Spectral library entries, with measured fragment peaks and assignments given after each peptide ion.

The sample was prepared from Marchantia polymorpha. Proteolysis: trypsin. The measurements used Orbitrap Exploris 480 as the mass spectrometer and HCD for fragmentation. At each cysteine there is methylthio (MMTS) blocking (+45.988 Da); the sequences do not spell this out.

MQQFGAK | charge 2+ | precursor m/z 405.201
pico 756.389 intens. 2
pico 715.340 intens. 4
pico 709.370 intens. 21
pico 708.362 intens. 3
pico 688.339 intens. 2
pico 678.355 intens. 25 "y6"
pico 661.329 intens. 55 "y6-NH3"
pico 660.345 intens. 15
pico 644.305 intens. 4
pico 643.320 intens. 5
pico 619.328 intens. 5
pico 610.300 intens. 100
pico 609.297 intens. 38
pico 593.274 intens. 3
pico 550.296 intens. 22 "y5"
pico 539.263 intens. 16
pico 538.261 intens. 7
pico 533.270 intens. 28 "y5-NH3"
pico 532.290 intens. 17
pico 515.222 intens. 2
pico 514.240 intens. 4
pico 506.245 intens. 6
pico 490.241 intens. 3
pico 468.226 intens. 4
pico 467.225 intens. 4
pico 462.236 intens. 4
pico 451.201 intens. 4
pico 450.199 intens. 3
pico 444.186 intens. 13
pico 443.202 intens. 4
pico 422.239 intens. 37 "y4"
pico 388.170 intens. 5
pico 387.684 intens. 5
pico 387.241 intens. 2
pico 387.162 intens. 9
pico 386.182 intens. 6
pico 378.696 intens. 2
pico 372.686 intens. 2
pico 370.139 intens. 2
pico 362.181 intens. 3
pico 359.171 intens. 4
pico 333.155 intens. 5 "QFG internal"
pico 330.675 intens. 7
pico 316.129 intens. 5
pico 315.145 intens. 2
pico 306.144 intens. 3
pico 293.113 intens. 4
pico 292.169 intens. 15
pico 291.165 intens. 8
pico 287.135 intens. 5
pico 276.155 intens. 3
pico 276.134 intens. 4 "FGA internal"
pico 275.188 intens. 2
pico 275.171 intens. 31 "y3"
pico 269.124 intens. 3
pico 265.117 intens. 2
pico 260.106 intens. 16 "b2"
pico 259.107 intens. 3
pico 258.144 intens. 6 "y3-NH3"
pico 258.124 intens. 4
pico 257.124 intens. 5
pico 255.145 intens. 2
pico 251.150 intens. 4
pico 248.139 intens. 4
pico 243.079 intens. 14 "b2-NH3"
pico 240.134 intens. 4
pico 240.097 intens. 10
pico 239.113 intens. 5
pico 231.112 intens. 3
pico 230.129 intens. 3
pico 226.052 intens. 2
pico 223.155 intens. 3
pico 218.149 intens. 16 "y2"
pico 214.155 intens. 2
pico 212.102 intens. 4
pico 207.113 intens. 3
pico 205.137 intens. 11
pico 205.097 intens. 4
pico 204.134 intens. 11
pico 201.123 intens. 2 "y2-NH3"
pico 199.144 intens. 20
pico 197.128 intens. 3
pico 181.060 intens. 3
pico 175.119 intens. 29
pico 173.128 intens. 2
pico 173.092 intens. 2
pico 171.149 intens. 68
pico 171.113 intens. 3
pico 159.076 intens. 3
pico 158.092 intens. 3
pico 149.074 intens. 40
pico 147.112 intens. 39 "y1"
pico 146.092 intens. 2
pico 143.118 intens. 3
pico 143.081 intens. 2
pico 136.075 intens. 16
pico 130.086 intens. 27 "y1-NH3"
pico 129.102 intens. 42 "y1-H2O"
pico 129.065 intens. 7
pico 120.081 intens. 26 "Imm-F"
Chance of being right: 0.99

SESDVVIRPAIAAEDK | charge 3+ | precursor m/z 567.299
pico 1444.474 intens. 4
pico 1337.706 intens. 13
pico 1222.674 intens. 14
pico 1194.683 intens. 6
pico 1182.688 intens. 5 "y11"
pico 1135.649 intens. 10
pico 1093.639 intens. 8
pico 1083.618 intens. 7 "y10"
pico 1066.623 intens. 3
pico 1065.639 intens. 4
pico 1036.574 intens. 4
pico 1022.600 intens. 11
pico 1020.619 intens. 3
pico 985.466 intens. 24
pico 970.535 intens. 6 "y9"
pico 967.465 intens. 7
pico 951.561 intens. 8
pico 937.517 intens. 5
pico 921.551 intens. 9
pico 911.430 intens. 24
pico 893.555 intens. 4
pico 893.422 intens. 8
pico 855.400 intens. 5
pico 837.391 intens. 16
pico 820.538 intens. 4
pico 819.382 intens. 9
pico 814.426 intens. 6 "y8"
pico 806.932 intens. 7 "y15++"
pico 797.919 intens. 3 "y15-H2O++"
pico 792.503 intens. 5
pico 763.359 intens. 9
pico 745.347 intens. 6
pico 742.408 intens. 65 "y14++"
pico 733.904 intens. 7 "y14-H2O++ isotope"
pico 733.406 intens. 6 "y14-H2O++"
pico 727.330 intens. 4
pico 721.480 intens. 4
pico 707.335 intens. 4
pico 698.892 intens. 15 "y13++"
pico 689.319 intens. 14
pico 671.311 intens. 4
pico 670.387 intens. 6
pico 653.297 intens. 4
pico 641.379 intens. 26 "y12++"
pico 633.294 intens. 4
pico 615.284 intens. 9
pico 597.272 intens. 5
pico 591.844 intens. 28 "y11++"
pico 583.487 intens. 3
pico 579.262 intens. 3
pico 542.311 intens. 12 "y10++"
pico 533.257 intens. 8 "y5"
pico 523.235 intens. 5
pico 485.769 intens. 4 "y9++"
pico 485.217 intens. 5
pico 467.210 intens. 6
pico 462.219 intens. 10 "y4"
pico 454.228 intens. 3
pico 447.172 intens. 3
pico 419.141 intens. 7 "b4"
pico 411.185 intens. 4
pico 407.180 intens. 3
pico 401.132 intens. 3 "b4-H2O"
pico 391.183 intens. 6 "y3"
pico 373.172 intens. 10 "y3-H2O"
pico 332.109 intens. 3 "ESD internal"
pico 316.115 intens. 4 "AED internal"
pico 314.098 intens. 3 "ESD-H2O internal"
pico 304.113 intens. 4 "b3"
pico 302.135 intens. 10 "SDV internal"
pico 262.139 intens. 39 "y2"
pico 245.113 intens. 4 "y2-NH3"
pico 226.119 intens. 4
pico 223.118 intens. 4
pico 217.082 intens. 51 "b2"
pico 209.092 intens. 4
pico 205.107 intens. 3
pico 203.066 intens. 7 "SD internal"
pico 199.071 intens. 4 "b2-H2O"
pico 189.087 intens. 100 "a2"
pico 187.108 intens. 4
pico 175.071 intens. 4 "SD-CO internal"
pico 173.129 intens. 3
pico 172.060 intens. 4
pico 171.076 intens. 24
pico 167.092 intens. 5
pico 154.050 intens. 18
pico 149.081 intens. 19
pico 147.113 intens. 32 "y1"
pico 144.065 intens. 5
pico 136.076 intens. 5
pico 132.777 intens. 3
pico 131.081 intens. 3
pico 131.070 intens. 26
pico 130.086 intens. 19 "y1-NH3"
pico 129.102 intens. 18 "y1-H2O"
pico 129.054 intens. 14
pico 126.055 intens. 24
Chance of being right: 0.99

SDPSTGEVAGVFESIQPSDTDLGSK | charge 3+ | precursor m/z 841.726
pico 1376.661 intens. 3 "y13"
pico 1276.574 intens. 3 "b13"
pico 1248.609 intens. 5
pico 1247.610 intens. 3 "y12"
pico 1160.587 intens. 3 "y11"
pico 1147.530 intens. 3 "b12"
pico 1143.535 intens. 4
pico 1074.514 intens. 3
pico 1047.498 intens. 11 "y10"
pico 1030.470 intens. 27 "y10-NH3"
pico 1029.479 intens. 8 "y10-H2O"
pico 1013.471 intens. 3
pico 1000.458 intens. 17 "b11"
pico 982.443 intens. 4 "b11-H2O"
pico 964.439 intens. 3
pico 945.466 intens. 3
pico 919.554 intens. 4
pico 919.436 intens. 100 "y9"
pico 913.421 intens. 3
pico 901.401 intens. 13
pico 844.369 intens. 8 "b9"
pico 825.467 intens. 3
pico 822.385 intens. 13 "y8"
pico 814.358 intens. 3
pico 804.372 intens. 3 "y8-H2O"
pico 798.396 intens. 12
pico 791.343 intens. 3
pico 773.329 intens. 14 "b8"
pico 770.406 intens. 3
pico 755.320 intens. 4 "b8-H2O"
pico 735.352 intens. 7 "y7"
pico 699.332 intens. 5
pico 674.262 intens. 8 "b7"
pico 642.308 intens. 5
pico 620.324 intens. 10 "y6"
pico 614.315 intens. 3
pico 601.283 intens. 3
pico 571.273 intens. 8 "PSTGEV internal"
pico 519.278 intens. 4 "y5"
pico 516.194 intens. 8 "PSDTD internal"
pico 515.245 intens. 10 "y10-H2O++"
pico 513.267 intens. 3
pico 484.253 intens. 3
pico 472.203 intens. 9 "PSTGE internal"
pico 470.188 intens. 4 "b5-H2O"
pico 460.221 intens. 16 "y9++"
pico 452.178 intens. 3
pico 433.209 intens. 3 "GVFE internal"
pico 404.249 intens. 13 "y4"
pico 399.704 intens. 3
pico 375.202 intens. 4 "AGVF internal"
pico 364.150 intens. 6 "FES internal"
pico 346.139 intens. 12 "FES-H2O internal"
pico 331.175 intens. 7
pico 329.180 intens. 3 "SIQ internal"
pico 327.202 intens. 3 "VAGV internal"
pico 312.156 intens. 3
pico 311.170 intens. 3 "SIQ-H2O internal"
pico 300.118 intens. 4 "b3"
pico 298.140 intens. 4
pico 291.166 intens. 9 "y3"
pico 287.148 intens. 10
pico 286.139 intens. 6 "PST internal"
pico 277.118 intens. 12 "FE internal"
pico 268.129 intens. 6 "PST-H2O internal"
pico 243.122 intens. 12
pico 242.150 intens. 6 "IQ internal"
pico 239.149 intens. 4
pico 228.134 intens. 5 "VAG internal"
pico 216.098 intens. 3
pico 211.107 intens. 3
pico 210.123 intens. 3
pico 209.093 intens. 3
pico 203.066 intens. 4 "b2"
pico 202.082 intens. 3
pico 201.123 intens. 9 "SI internal"
pico 200.139 intens. 8
pico 199.096 intens. 10
pico 185.092 intens. 5 "PS internal"
pico 183.112 intens. 13 "SI-H2O internal"
pico 182.129 intens. 5
pico 177.112 intens. 10
pico 175.119 intens. 3
pico 175.096 intens. 4
pico 173.128 intens. 20 "SI-CO internal"
pico 170.060 intens. 4
pico 167.082 intens. 3 "PS-H2O internal"
pico 159.092 intens. 12
pico 157.097 intens. 4 "GV internal"
pico 157.061 intens. 5
pico 155.118 intens. 3
pico 155.070 intens. 13
pico 149.081 intens. 3
pico 147.113 intens. 4 "y1"
pico 137.060 intens. 5
pico 133.086 intens. 45
pico 130.086 intens. 3 "y1-NH3"
pico 130.065 intens. 8
pico 129.102 intens. 7 "y1-H2O"
pico 120.081 intens. 24 "Imm-F"
Chance of being right: 0.99

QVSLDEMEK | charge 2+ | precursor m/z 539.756
pico 1115.596 intens. 7
pico 950.449 intens. 7 "y8"
pico 931.477 intens. 10
pico 914.391 intens. 8 "b8-H2O"
pico 851.461 intens. 7
pico 851.379 intens. 95 "y7"
pico 833.369 intens. 6 "y7-H2O"
pico 797.438 intens. 9
pico 794.415 intens. 9
pico 785.351 intens. 13 "b7-H2O"
pico 776.404 intens. 6
pico 764.349 intens. 25 "y6"
pico 754.412 intens. 13
pico 727.400 intens. 5
pico 700.388 intens. 7
pico 688.353 intens. 10
pico 678.871 intens. 14
pico 672.387 intens. 6
pico 660.384 intens. 11
pico 657.356 intens. 40
pico 654.309 intens. 28 "b6-H2O"
pico 651.265 intens. 88 "y5"
pico 626.316 intens. 5
pico 558.300 intens. 5
pico 537.267 intens. 7
pico 536.238 intens. 28 "y4"
pico 530.752 intens. 47 "prec-H2O++"
pico 525.266 intens. 21 "b5-H2O"
pico 523.325 intens. 6
pico 518.225 intens. 11 "y4-H2O"
pico 514.236 intens. 7
pico 513.777 intens. 11
pico 512.770 intens. 6
pico 504.772 intens. 9
pico 504.231 intens. 5
pico 485.268 intens. 6
pico 459.246 intens. 8
pico 445.192 intens. 19 "SLDE internal"
pico 431.250 intens. 8
pico 426.236 intens. 18
pico 410.239 intens. 22 "b4-H2O"
pico 407.196 intens. 27 "y3"
pico 397.711 intens. 7
pico 388.208 intens. 8
pico 382.245 intens. 7
pico 377.708 intens. 6
pico 376.117 intens. 13 "DEM internal"
pico 367.173 intens. 7
pico 365.217 intens. 5
pico 347.193 intens. 6
pico 339.202 intens. 10
pico 322.187 intens. 9
pico 316.150 intens. 16 "SLD internal"
pico 313.186 intens. 9
pico 311.207 intens. 9
pico 311.171 intens. 9
pico 298.139 intens. 11 "b3-NH3"
pico 297.156 intens. 13 "b3-H2O"
pico 276.155 intens. 35 "y2"
pico 275.124 intens. 14
pico 261.090 intens. 8 "EM internal"
pico 258.145 intens. 33 "y2-H2O"
pico 245.077 intens. 20 "DE internal"
pico 244.093 intens. 18
pico 242.150 intens. 9
pico 240.134 intens. 12
pico 235.119 intens. 7
pico 233.128 intens. 10
pico 230.113 intens. 15
pico 229.118 intens. 5 "LD internal"
pico 228.134 intens. 10 "b2"
pico 227.066 intens. 8 "DE-H2O internal"
pico 226.118 intens. 28
pico 226.082 intens. 6
pico 212.103 intens. 8
pico 211.107 intens. 13 "b2-NH3"
pico 210.124 intens. 19 "b2-H2O"
pico 201.123 intens. 14 "SL internal"
pico 200.139 intens. 66 "a2"
pico 199.180 intens. 10
pico 187.144 intens. 6
pico 183.113 intens. 100 "SL-H2O internal"
pico 182.129 intens. 54
pico 173.128 intens. 47 "SL-CO internal"
pico 157.133 intens. 9
pico 155.118 intens. 16
pico 155.082 intens. 16
pico 149.081 intens. 5
pico 147.113 intens. 62 "y1"
pico 147.044 intens. 17
pico 143.118 intens. 7
pico 138.091 intens. 7
pico 136.076 intens. 96
pico 133.061 intens. 25
pico 131.070 intens. 12
pico 130.086 intens. 38 "y1-NH3"
pico 129.102 intens. 48 "y1-H2O"
pico 129.066 intens. 11
pico 127.086 intens. 8
pico 120.081 intens. 6
Chance of being right: 0.99

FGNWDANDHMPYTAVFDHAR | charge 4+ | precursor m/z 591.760
pico 2027.104 intens. 2
pico 1307.621 intens. 2 "y11"
pico 1176.576 intens. 15 "y10"
pico 1079.526 intens. 4 "y9"
pico 1028.418 intens. 2
pico 930.404 intens. 3 "y16++"
pico 928.463 intens. 3
pico 916.459 intens. 8 "y8"
pico 899.448 intens. 2
pico 872.906 intens. 2
pico 870.317 intens. 2
pico 847.502 intens. 7
pico 815.416 intens. 13 "y7"
pico 797.365 intens. 2
pico 765.980 intens. 2
pico 760.114 intens. 1
pico 758.296 intens. 2
pico 748.433 intens. 13
pico 744.380 intens. 15 "y6"
pico 714.338 intens. 2
pico 684.242 intens. 5
pico 656.245 intens. 3
pico 645.310 intens. 31 "y5"
pico 643.255 intens. 2 "b11++"
pico 634.752 intens. 1
pico 628.292 intens. 2
pico 603.322 intens. 1
pico 601.367 intens. 6
pico 588.793 intens. 3 "y10++"
pico 569.212 intens. 2
pico 557.207 intens. 2
pico 553.197 intens. 2
pico 525.205 intens. 2
pico 506.698 intens. 2
pico 498.241 intens. 11 "y4"
pico 488.282 intens. 4
pico 465.282 intens. 2
pico 458.736 intens. 2 "y8++"
pico 447.271 intens. 1
pico 438.173 intens. 2 "ANDH internal"
pico 417.698 intens. 2
pico 399.193 intens. 3
pico 390.679 intens. 2
pico 385.196 intens. 2
pico 383.214 intens. 19 "y3"
pico 372.693 intens. 4 "y6++"
pico 370.173 intens. 2
pico 367.135 intens. 2 "NDH internal"
pico 362.171 intens. 2 "PYT internal"
pico 357.673 intens. 1
pico 341.125 intens. 2
pico 323.159 intens. 6 "y5++"
pico 319.140 intens. 5 "b3"
pico 302.113 intens. 2 "b3-NH3"
pico 301.130 intens. 2 "b3-H2O"
pico 284.102 intens. 3
pico 274.187 intens. 8
pico 274.118 intens. 1
pico 273.135 intens. 5
pico 269.107 intens. 2 "HM internal"
pico 261.158 intens. 1
pico 261.123 intens. 2 "PY internal"
pico 253.093 intens. 3 "DH internal"
pico 249.624 intens. 2 "y4++"
pico 246.156 intens. 2 "y2"
pico 244.166 intens. 2
pico 233.164 intens. 3
pico 233.128 intens. 6 "PY-CO internal"
pico 227.176 intens. 2
pico 219.149 intens. 3
pico 205.097 intens. 10 "b2"
pico 202.082 intens. 2
pico 201.123 intens. 2
pico 199.180 intens. 5
pico 192.110 intens. 2 "y3++"
pico 187.071 intens. 2 "DA internal"
pico 177.102 intens. 8 "a2"
pico 175.119 intens. 8 "y1"
pico 175.086 intens. 2
pico 173.128 intens. 2
pico 172.071 intens. 3 "GN internal"
pico 171.149 intens. 2
pico 171.076 intens. 3
pico 170.060 intens. 3
pico 169.097 intens. 2
pico 159.091 intens. 15 "Imm-W"
pico 159.076 intens. 2 "DA-CO internal"
pico 155.081 intens. 2
pico 147.113 intens. 3
pico 142.122 intens. 3
pico 136.075 intens. 7 "Imm-Y"
pico 133.086 intens. 3
pico 132.080 intens. 3
pico 130.086 intens. 2
pico 130.065 intens. 10
pico 129.102 intens. 5
pico 127.050 intens. 2
pico 120.081 intens. 100 "Imm-F"
pico 120.074 intens. 1
pico 120.073 intens. 2
Chance of being right: 0.99

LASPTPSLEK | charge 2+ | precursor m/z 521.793
pico 1019.448 intens. 4
pico 929.491 intens. 23 "y9"
pico 911.481 intens. 4 "y9-H2O"
pico 858.455 intens. 48 "y8"
pico 840.445 intens. 3 "y8-H2O"
pico 832.448 intens. 4
pico 828.444 intens. 15
pico 784.431 intens. 3
pico 771.423 intens. 47 "y7"
pico 753.410 intens. 7 "y7-H2O"
pico 731.393 intens. 20
pico 713.380 intens. 3
pico 712.352 intens. 4
pico 694.339 intens. 5
pico 684.356 intens. 13
pico 682.341 intens. 4
pico 674.370 intens. 32 "y6"
pico 666.346 intens. 2
pico 656.359 intens. 5 "y6-H2O"
pico 639.428 intens. 4
pico 632.335 intens. 3
pico 630.343 intens. 3
pico 625.320 intens. 3 "PTPSLE internal"
pico 613.320 intens. 2
pico 607.307 intens. 3
pico 602.349 intens. 17
pico 598.329 intens. 22
pico 590.330 intens. 3
pico 583.271 intens. 4
pico 573.323 intens. 100 "y5"
pico 565.298 intens. 5
pico 555.310 intens. 8 "y5-H2O"
pico 554.340 intens. 3
pico 551.988 intens. 3
pico 528.265 intens. 4
pico 510.256 intens. 3
pico 496.274 intens. 3 "PTPSL internal"
pico 489.266 intens. 7
pico 478.266 intens. 4
pico 476.269 intens. 7 "y4"
pico 471.255 intens. 2
pico 456.245 intens. 8 "y9-H2O++"
pico 445.230 intens. 3
pico 429.731 intens. 5 "y8++"
pico 427.218 intens. 16 "PSLE internal"
pico 425.719 intens. 3
pico 420.726 intens. 27 "y8-H2O++"
pico 414.726 intens. 41
pico 406.213 intens. 3
pico 405.720 intens. 3
pico 399.222 intens. 4 "TPSL internal"
pico 389.239 intens. 6 "y3"
pico 386.216 intens. 22 "y7++"
pico 383.192 intens. 3 "SPTP internal"
pico 381.212 intens. 4
pico 365.181 intens. 3
pico 360.224 intens. 5
pico 357.176 intens. 4 "ASPT internal"
pico 342.680 intens. 3
pico 328.684 intens. 17 "y6-H2O++"
pico 327.165 intens. 4
pico 298.175 intens. 7 "PSL internal"
pico 296.124 intens. 3
pico 287.165 intens. 7 "y5++"
pico 286.139 intens. 5 "SPT internal"
pico 280.166 intens. 8 "PSL-H2O internal"
pico 276.155 intens. 9 "y2"
pico 272.160 intens. 11 "b3"
pico 268.129 intens. 5 "SPT-H2O internal"
pico 258.145 intens. 7 "y2-H2O"
pico 240.134 intens. 4
pico 229.117 intens. 3
pico 227.138 intens. 3
pico 227.102 intens. 14
pico 224.103 intens. 3
pico 215.102 intens. 8
pico 211.144 intens. 3
pico 201.123 intens. 4 "SL internal"
pico 199.107 intens. 29 "PT internal"
pico 187.107 intens. 12
pico 185.128 intens. 76 "b2"
pico 185.092 intens. 23 "SP internal"
pico 183.149 intens. 6
pico 181.097 intens. 4 "PT-H2O internal"
pico 175.119 intens. 7
pico 173.128 intens. 5 "SL-CO internal"
pico 173.091 intens. 3
pico 171.113 intens. 11 "PT-CO internal"
pico 169.097 intens. 10
pico 167.081 intens. 5 "SP-H2O internal"
pico 159.112 intens. 2
pico 159.076 intens. 12 "AS internal"
pico 157.133 intens. 65 "a2"
pico 157.097 intens. 15 "SP-CO internal"
pico 147.113 intens. 27 "y1"
pico 143.117 intens. 3
pico 136.075 intens. 5
pico 130.086 intens. 16 "y1-NH3"
pico 129.102 intens. 18 "y1-H2O"
pico 120.080 intens. 4
Chance of being right: 0.99